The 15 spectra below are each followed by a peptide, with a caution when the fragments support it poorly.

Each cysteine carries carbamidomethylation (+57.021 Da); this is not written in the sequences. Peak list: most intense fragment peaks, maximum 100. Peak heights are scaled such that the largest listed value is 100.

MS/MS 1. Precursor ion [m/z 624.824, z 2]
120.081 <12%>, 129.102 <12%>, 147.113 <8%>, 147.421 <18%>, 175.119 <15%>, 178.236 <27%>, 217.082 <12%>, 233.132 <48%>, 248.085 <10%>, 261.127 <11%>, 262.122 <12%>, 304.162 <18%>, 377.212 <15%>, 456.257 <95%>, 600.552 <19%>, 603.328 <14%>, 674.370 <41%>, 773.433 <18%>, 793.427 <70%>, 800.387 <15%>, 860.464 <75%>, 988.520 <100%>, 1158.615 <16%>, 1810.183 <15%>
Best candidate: M(ox)IQSVAFPPSR [almost certain]
Theoretical neutral mass: 1247.6332 Da; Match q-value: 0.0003
Marked peaks: 175.119 -> y1 | 456.257 -> y4 | 603.328 -> y5 | 674.370 -> y6 | 773.433 -> y7 | 860.464 -> y8 | 988.520 -> y9 | 261.127 -> b2 | 233.132 -> a2 | 120.081 -> imm F

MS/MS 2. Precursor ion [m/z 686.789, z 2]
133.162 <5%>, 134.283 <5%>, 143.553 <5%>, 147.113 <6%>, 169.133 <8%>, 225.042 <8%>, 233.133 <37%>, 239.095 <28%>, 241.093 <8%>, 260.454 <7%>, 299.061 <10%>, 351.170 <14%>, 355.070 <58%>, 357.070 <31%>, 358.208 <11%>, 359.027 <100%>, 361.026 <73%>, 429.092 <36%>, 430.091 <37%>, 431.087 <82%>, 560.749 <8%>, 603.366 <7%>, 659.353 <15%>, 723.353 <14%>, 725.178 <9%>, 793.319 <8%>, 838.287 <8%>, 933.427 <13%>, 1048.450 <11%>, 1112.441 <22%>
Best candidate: M(ox)LDNCGPFAGM(ox)K [highly likely]
Theoretical neutral mass: 1371.5621 Da; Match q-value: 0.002
Marked peaks: 147.113 -> y1 | 351.170 -> y3 | 723.353 -> y7 | 1112.441 -> y10 | 358.208 -> y4-CH4SO | 659.353 -> y7-CH4SO | 933.427 -> y9-CH4SO | 1048.450 -> y10-CH4SO | 233.133 -> a2

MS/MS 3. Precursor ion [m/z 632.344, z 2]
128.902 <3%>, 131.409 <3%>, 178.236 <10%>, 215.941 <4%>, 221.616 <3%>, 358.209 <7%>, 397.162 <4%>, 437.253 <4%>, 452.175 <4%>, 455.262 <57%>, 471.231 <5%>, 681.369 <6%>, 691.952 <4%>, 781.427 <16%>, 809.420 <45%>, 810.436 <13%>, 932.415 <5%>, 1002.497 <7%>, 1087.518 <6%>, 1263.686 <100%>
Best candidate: ERGQPLQPPGGK [highly likely]
Theoretical neutral mass: 1262.6731 Da; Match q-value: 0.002
Marked peaks: 358.209 -> y4 | 455.262 -> y5 | 471.231 -> b4 | 681.369 -> b6 | 809.420 -> b7 | 1263.686 -> precursor

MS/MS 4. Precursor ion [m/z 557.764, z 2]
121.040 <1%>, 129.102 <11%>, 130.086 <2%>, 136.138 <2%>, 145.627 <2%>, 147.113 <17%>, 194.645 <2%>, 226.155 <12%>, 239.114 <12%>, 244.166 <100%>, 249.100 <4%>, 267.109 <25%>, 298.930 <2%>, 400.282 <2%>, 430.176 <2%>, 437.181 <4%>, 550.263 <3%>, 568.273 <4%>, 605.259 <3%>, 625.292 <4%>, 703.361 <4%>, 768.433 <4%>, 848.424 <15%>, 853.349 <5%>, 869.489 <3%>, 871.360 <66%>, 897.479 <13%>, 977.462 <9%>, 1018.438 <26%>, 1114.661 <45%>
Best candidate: HESTLGMDPK [almost certain]
Theoretical neutral mass: 1113.5125 Da; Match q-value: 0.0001
Marked peaks: 147.113 -> y1 | 244.166 -> y2 | 848.424 -> y8 | 977.462 -> y9 | 267.109 -> b2 | 568.273 -> b5 | 625.292 -> b6 | 871.360 -> b8 | 129.102 -> y1-H2O | 130.086 -> y1-NH3 | 226.155 -> y2-H2O | 249.100 -> b2-H2O | 437.181 -> b4-H2O | 550.263 -> b5-H2O | 853.349 -> b8-H2O | 239.114 -> a2

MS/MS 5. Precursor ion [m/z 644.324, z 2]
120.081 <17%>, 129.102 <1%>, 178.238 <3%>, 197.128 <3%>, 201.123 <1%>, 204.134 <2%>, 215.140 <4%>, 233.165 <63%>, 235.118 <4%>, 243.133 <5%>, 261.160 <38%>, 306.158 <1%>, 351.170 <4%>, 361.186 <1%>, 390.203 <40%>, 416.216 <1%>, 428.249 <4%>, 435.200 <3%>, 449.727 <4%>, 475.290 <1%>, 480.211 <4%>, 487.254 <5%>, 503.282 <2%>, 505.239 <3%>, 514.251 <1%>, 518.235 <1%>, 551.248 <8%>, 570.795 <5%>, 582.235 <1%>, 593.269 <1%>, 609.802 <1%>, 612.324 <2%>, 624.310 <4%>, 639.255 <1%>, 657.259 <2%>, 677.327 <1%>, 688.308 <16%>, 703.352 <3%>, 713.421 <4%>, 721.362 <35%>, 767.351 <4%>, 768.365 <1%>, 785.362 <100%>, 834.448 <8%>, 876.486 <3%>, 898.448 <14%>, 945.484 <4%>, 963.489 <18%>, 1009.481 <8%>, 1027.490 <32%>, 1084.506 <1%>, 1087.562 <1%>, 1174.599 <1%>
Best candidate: FIELPHAEM(ox)GK [almost certain]
Theoretical neutral mass: 1286.6329 Da; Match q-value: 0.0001
Marked peaks: 204.134 -> y2 | 351.170 -> y3 | 480.211 -> y4 | 551.248 -> y5 | 688.308 -> y6 | 785.362 -> y7 | 898.448 -> y8 | 449.727 -> y8++ | 1027.490 -> y9 | 514.251 -> y9++ | 570.795 -> y10++ | 261.160 -> b2 | 390.203 -> b3 | 503.282 -> b4 | 1084.506 -> b9 | 129.102 -> y1-H2O | 416.216 -> y4-CH4SO | 487.254 -> y5-CH4SO | 624.310 -> y6-CH4SO | 721.362 -> y7-CH4SO | 767.351 -> y7-H2O | 834.448 -> y8-CH4SO | 963.489 -> y9-CH4SO | 1009.481 -> y9-H2O | 505.239 -> y9-H2O++ | 233.165 -> a2 | 475.290 -> a4 | 612.324 -> precursor-CH4SO++ | 215.140 -> IE-CO internal | 235.118 -> PH internal | 243.133 -> IE internal | 306.158 -> PHA internal | 435.200 -> PHAE internal | 582.235 -> PHAEM(ox) internal | 639.255 -> PHAEM(ox)G internal | 120.081 -> imm F

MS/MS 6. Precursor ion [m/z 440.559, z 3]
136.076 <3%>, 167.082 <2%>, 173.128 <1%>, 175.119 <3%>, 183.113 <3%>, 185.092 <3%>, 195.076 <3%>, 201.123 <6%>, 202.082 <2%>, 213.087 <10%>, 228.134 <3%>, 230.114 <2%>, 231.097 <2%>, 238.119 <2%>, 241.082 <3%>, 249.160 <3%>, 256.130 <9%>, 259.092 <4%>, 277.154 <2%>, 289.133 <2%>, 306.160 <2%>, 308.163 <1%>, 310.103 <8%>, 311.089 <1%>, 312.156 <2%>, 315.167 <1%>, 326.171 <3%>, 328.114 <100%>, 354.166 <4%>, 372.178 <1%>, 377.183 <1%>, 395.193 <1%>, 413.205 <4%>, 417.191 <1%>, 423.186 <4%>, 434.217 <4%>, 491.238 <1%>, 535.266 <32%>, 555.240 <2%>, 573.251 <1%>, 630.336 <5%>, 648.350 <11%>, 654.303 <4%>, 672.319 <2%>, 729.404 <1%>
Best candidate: EELSNVLTQMR [almost certain]
Theoretical neutral mass: 1318.6551 Da; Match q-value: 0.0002
Marked peaks: 175.119 -> y1 | 306.160 -> y2 | 434.217 -> y3 | 535.266 -> y4 | 648.350 -> y5 | 259.092 -> b2 | 372.178 -> b3 | 573.251 -> b5 | 672.319 -> b6 | 289.133 -> y2-NH3 | 417.191 -> y3-NH3 | 630.336 -> y5-H2O | 729.404 -> y6-H2O | 241.082 -> b2-H2O | 354.166 -> b3-H2O | 555.240 -> b5-H2O | 654.303 -> b6-H2O | 231.097 -> a2 | 315.167 -> LSN internal

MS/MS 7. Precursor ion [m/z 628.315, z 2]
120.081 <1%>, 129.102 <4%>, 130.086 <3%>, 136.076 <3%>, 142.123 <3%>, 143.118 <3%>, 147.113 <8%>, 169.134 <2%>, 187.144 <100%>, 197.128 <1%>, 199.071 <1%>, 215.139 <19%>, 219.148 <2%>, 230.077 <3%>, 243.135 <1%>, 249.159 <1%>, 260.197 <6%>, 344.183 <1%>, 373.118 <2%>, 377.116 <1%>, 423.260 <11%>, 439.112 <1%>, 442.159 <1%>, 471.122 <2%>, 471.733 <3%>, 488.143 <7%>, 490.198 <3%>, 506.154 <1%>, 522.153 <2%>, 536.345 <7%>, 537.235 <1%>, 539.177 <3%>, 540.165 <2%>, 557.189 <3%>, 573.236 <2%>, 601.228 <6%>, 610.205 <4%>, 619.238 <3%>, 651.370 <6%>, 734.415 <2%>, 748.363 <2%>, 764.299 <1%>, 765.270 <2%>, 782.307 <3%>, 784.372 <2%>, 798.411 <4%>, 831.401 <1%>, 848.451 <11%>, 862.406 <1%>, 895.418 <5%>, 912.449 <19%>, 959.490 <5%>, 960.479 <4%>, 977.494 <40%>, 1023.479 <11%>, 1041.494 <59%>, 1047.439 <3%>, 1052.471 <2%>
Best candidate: TIENM(ox)DLYLK [almost certain]
Theoretical neutral mass: 1254.6166 Da; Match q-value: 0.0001
Marked peaks: 147.113 -> y1 | 260.197 -> y2 | 423.260 -> y3 | 536.345 -> y4 | 651.370 -> y5 | 798.411 -> y6 | 912.449 -> y7 | 1041.494 -> y8 | 215.139 -> b2 | 344.183 -> b3 | 129.102 -> y1-H2O | 130.086 -> y1-NH3 | 848.451 -> y7-CH4SO | 895.418 -> y7-NH3 | 977.494 -> y8-CH4SO | 1023.479 -> y8-H2O | 197.128 -> b2-H2O | 187.144 -> a2 | 243.135 -> IE internal | 377.116 -> NM(ox)D internal | 490.198 -> NM(ox)DL internal | 506.154 -> ENM(ox)D internal | 136.076 -> imm Y

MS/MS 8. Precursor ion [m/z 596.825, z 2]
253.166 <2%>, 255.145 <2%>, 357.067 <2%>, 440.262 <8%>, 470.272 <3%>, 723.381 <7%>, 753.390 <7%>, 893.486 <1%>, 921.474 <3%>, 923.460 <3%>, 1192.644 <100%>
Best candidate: LRAEPGEPAPR [highly likely]
Theoretical neutral mass: 1191.6360 Da; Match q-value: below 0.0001
Marked peaks: 440.262 -> y4 | 723.381 -> y7 | 923.460 -> y9 | 470.272 -> b4 | 753.390 -> b7 | 921.474 -> b9 | 255.145 -> y2-NH3 | 253.166 -> b2-NH3 | 893.486 -> a9 | 1192.644 -> precursor

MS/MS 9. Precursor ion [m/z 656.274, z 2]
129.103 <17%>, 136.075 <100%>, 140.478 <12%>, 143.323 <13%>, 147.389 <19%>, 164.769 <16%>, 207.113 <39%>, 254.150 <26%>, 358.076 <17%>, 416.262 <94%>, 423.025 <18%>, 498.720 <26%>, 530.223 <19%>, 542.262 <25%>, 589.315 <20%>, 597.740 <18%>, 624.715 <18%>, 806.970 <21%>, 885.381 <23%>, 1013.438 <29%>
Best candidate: YAQEM(ox)MTFM(ox)K [less likely]; else YAQEMM(ox)TFM(ox)K [less likely]
Same sequence; the site is what is uncertain.
Marked peaks, assuming the first: 542.262 -> y4 | 129.103 -> y1-H2O | 885.381 -> y7-CH4SO | 1013.438 -> y8-CH4SO | 530.223 -> y8-H2O++ | 207.113 -> a2 | 136.075 -> imm Y

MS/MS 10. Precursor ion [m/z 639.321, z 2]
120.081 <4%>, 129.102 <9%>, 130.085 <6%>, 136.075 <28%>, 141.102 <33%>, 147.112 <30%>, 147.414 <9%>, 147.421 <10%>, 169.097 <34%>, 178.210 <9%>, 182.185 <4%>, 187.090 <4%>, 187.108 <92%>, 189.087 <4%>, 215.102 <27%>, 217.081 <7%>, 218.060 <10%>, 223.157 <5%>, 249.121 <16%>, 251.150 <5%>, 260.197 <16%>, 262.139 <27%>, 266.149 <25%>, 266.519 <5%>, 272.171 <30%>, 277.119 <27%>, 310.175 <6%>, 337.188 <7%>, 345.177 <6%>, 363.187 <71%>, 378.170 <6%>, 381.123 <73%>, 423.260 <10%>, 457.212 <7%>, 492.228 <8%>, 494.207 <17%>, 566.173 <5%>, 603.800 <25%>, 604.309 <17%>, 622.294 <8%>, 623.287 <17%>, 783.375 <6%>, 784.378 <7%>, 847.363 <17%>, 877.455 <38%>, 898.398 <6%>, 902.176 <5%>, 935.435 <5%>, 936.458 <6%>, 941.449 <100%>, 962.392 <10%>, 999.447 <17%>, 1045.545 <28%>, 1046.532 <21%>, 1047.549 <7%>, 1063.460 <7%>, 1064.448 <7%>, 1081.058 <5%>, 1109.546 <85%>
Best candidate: APPAPPDAM(ox)AAPR [highly likely]
Theoretical neutral mass: 1276.6234 Da; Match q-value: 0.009
Marked peaks: 272.171 -> y2 | 941.449 -> y9 | 1109.546 -> y11 | 603.800 -> y12++ | 169.097 -> b2 | 266.149 -> b3 | 337.188 -> b4 | 935.435 -> b10 | 877.455 -> y9-CH4SO | 1045.545 -> y11-CH4SO | 141.102 -> a2

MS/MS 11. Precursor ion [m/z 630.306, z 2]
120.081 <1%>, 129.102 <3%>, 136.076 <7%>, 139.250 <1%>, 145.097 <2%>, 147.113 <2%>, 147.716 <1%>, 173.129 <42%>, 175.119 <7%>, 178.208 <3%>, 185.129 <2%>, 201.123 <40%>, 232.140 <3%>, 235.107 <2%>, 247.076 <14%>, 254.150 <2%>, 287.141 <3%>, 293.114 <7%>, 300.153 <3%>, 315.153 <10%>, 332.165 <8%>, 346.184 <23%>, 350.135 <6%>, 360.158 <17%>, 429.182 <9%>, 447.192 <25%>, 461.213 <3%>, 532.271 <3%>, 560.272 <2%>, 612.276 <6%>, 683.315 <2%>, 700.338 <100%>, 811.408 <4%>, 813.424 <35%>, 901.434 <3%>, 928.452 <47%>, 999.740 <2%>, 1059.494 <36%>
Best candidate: SLMDIAPADNGR [almost certain]
Theoretical neutral mass: 1258.5976 Da; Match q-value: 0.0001
Marked peaks: 175.119 -> y1 | 232.140 -> y2 | 346.184 -> y3 | 461.213 -> y4 | 315.153 -> y6++ | 700.338 -> y7 | 813.424 -> y8 | 928.452 -> y9 | 1059.494 -> y10 | 201.123 -> b2 | 332.165 -> b3 | 447.192 -> b4 | 560.272 -> b5 | 612.276 -> y6-NH3 | 683.315 -> y7-NH3 | 429.182 -> b4-H2O | 173.129 -> a2 | 185.129 -> IA internal | 247.076 -> MD internal | 360.158 -> LMD internal

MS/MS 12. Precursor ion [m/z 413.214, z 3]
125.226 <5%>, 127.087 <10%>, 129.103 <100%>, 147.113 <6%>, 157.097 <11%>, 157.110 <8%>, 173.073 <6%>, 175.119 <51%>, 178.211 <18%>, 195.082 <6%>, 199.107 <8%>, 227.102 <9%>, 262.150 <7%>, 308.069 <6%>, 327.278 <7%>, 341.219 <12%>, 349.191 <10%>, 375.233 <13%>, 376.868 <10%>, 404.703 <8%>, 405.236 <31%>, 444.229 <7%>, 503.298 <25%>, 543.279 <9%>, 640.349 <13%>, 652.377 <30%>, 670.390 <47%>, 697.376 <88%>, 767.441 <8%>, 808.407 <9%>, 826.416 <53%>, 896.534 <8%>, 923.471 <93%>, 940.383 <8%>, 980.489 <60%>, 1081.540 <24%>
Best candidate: GVTGPEGHQLSR [almost certain]
Theoretical neutral mass: 1236.6211 Da; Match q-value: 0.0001
Marked peaks: 175.119 -> y1 | 262.150 -> y2 | 375.233 -> y3 | 503.298 -> y4 | 640.349 -> y5 | 697.376 -> y6 | 349.191 -> y6++ | 826.416 -> y7 | 923.471 -> y8 | 980.489 -> y9 | 1081.540 -> y10 | 157.097 -> b2 | 157.110 -> y1-H2O | 808.407 -> y7-H2O | 404.703 -> y7-H2O++ | 129.103 -> a2 | 199.107 -> PE-CO internal | 227.102 -> PE internal

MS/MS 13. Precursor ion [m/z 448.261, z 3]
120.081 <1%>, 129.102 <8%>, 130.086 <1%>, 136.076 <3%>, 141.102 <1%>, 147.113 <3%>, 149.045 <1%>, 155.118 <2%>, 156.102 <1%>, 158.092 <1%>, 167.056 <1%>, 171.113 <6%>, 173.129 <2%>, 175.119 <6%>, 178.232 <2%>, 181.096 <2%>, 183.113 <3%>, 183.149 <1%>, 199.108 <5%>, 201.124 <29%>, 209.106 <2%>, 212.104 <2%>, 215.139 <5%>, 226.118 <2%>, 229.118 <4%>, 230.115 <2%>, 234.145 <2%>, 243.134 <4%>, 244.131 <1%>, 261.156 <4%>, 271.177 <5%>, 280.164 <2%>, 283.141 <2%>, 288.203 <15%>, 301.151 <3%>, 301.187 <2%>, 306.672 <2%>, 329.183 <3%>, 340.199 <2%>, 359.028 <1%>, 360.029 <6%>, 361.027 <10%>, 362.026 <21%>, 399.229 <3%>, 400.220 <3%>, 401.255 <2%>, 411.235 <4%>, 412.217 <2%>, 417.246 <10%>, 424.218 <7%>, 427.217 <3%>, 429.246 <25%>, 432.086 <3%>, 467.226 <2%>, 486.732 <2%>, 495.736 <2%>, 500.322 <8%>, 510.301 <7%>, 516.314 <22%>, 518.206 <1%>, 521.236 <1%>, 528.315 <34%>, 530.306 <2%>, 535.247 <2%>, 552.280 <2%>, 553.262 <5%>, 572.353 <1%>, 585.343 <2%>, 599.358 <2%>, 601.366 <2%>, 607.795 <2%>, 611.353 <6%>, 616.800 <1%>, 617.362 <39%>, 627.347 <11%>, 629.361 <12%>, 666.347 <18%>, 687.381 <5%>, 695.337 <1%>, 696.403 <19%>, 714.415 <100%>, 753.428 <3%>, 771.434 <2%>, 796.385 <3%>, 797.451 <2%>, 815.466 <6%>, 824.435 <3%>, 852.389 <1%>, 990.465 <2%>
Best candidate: KAASAVTPTVELR [almost certain]
Theoretical neutral mass: 1341.7616 Da; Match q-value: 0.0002
Marked peaks: 175.119 -> y1 | 288.203 -> y2 | 417.246 -> y3 | 516.314 -> y4 | 617.362 -> y5 | 714.415 -> y6 | 815.466 -> y7 | 271.177 -> b3 | 429.246 -> b5 | 528.315 -> b6 | 629.361 -> b7 | 158.092 -> y1-NH3 | 400.220 -> y3-NH3 | 696.403 -> y6-H2O | 797.451 -> y7-H2O | 183.113 -> b2-NH3 | 340.199 -> b4-H2O | 411.235 -> b5-H2O | 412.217 -> b5-NH3 | 510.301 -> b6-H2O | 611.353 -> b7-H2O | 306.672 -> b7-NH3++ | 500.322 -> a6 | 601.366 -> a7 | 171.113 -> AV internal | 173.129 -> VT-CO internal | 181.096 -> TP-H2O internal | 199.108 -> TP internal | 201.124 -> VT internal | 212.104 -> AAS-H2O internal | 215.139 -> EL-CO internal | 229.118 -> VE internal | 230.115 -> AAS internal | 243.134 -> EL internal | 301.151 -> AASA internal | 329.183 -> ASAV internal | 427.217 -> PTVE internal

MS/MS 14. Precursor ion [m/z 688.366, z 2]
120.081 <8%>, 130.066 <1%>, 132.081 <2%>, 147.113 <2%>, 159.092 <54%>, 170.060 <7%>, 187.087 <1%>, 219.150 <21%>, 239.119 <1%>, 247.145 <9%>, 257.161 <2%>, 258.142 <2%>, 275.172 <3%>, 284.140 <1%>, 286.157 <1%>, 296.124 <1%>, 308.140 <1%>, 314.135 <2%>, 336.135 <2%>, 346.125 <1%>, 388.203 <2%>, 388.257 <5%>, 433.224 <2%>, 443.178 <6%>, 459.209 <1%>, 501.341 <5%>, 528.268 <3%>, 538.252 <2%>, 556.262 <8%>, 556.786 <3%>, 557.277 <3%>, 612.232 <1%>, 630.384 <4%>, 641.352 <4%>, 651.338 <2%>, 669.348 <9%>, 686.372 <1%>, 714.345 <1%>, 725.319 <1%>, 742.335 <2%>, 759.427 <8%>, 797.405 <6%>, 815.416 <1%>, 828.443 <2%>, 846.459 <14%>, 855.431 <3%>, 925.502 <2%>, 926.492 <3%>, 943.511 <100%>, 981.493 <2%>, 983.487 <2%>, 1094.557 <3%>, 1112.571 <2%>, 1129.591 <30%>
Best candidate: FVWPSEELLQK [almost certain]
Theoretical neutral mass: 1374.7184 Da; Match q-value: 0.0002
Marked peaks: 147.113 -> y1 | 275.172 -> y2 | 388.257 -> y3 | 501.341 -> y4 | 630.384 -> y5 | 759.427 -> y6 | 846.459 -> y7 | 943.511 -> y8 | 1129.591 -> y9 | 247.145 -> b2 | 433.224 -> b3 | 257.161 -> y2-H2O | 258.142 -> y2-NH3 | 828.443 -> y7-H2O | 925.502 -> y8-H2O | 926.492 -> y8-NH3 | 1112.571 -> y9-NH3 | 556.786 -> y9-NH3++ | 219.150 -> a2 | 284.140 -> WP internal | 286.157 -> VW internal | 296.124 -> PSE-H2O internal | 314.135 -> PSE internal | 346.125 -> SEE internal | 443.178 -> PSEE internal | 459.209 -> SEEL internal | 556.262 -> PSEEL internal | 669.348 -> PSEELL internal | 120.081 -> imm F | 159.092 -> imm W

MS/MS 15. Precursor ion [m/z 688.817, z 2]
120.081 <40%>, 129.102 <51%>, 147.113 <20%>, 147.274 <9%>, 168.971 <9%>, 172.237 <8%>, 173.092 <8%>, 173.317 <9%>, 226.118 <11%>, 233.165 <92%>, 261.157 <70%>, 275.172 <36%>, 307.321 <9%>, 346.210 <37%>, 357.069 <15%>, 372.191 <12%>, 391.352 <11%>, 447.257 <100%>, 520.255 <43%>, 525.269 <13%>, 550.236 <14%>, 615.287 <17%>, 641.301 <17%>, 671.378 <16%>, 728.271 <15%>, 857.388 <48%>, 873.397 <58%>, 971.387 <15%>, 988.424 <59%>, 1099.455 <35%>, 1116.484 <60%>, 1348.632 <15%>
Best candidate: FLQDHTDMQNK [almost certain]
Theoretical neutral mass: 1375.6190 Da; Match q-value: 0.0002
Marked peaks: 147.113 -> y1 | 520.255 -> y4 | 873.397 -> y7 | 615.287 -> y10++ | 261.157 -> b2 | 641.301 -> b5 | 857.388 -> b7 | 988.424 -> b8 | 1116.484 -> b9 | 129.102 -> y1-H2O | 372.191 -> b3-NH3 | 971.387 -> b8-NH3 | 1099.455 -> b9-NH3 | 550.236 -> b9-NH3++ | 233.165 -> a2 | 120.081 -> imm F

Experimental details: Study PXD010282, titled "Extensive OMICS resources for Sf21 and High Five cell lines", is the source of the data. Species listed for the study: Spodoptera frugiperda and Trichoplusia ni. The protease used was trypsin. Note that fragments of known charge are reported as if singly charged.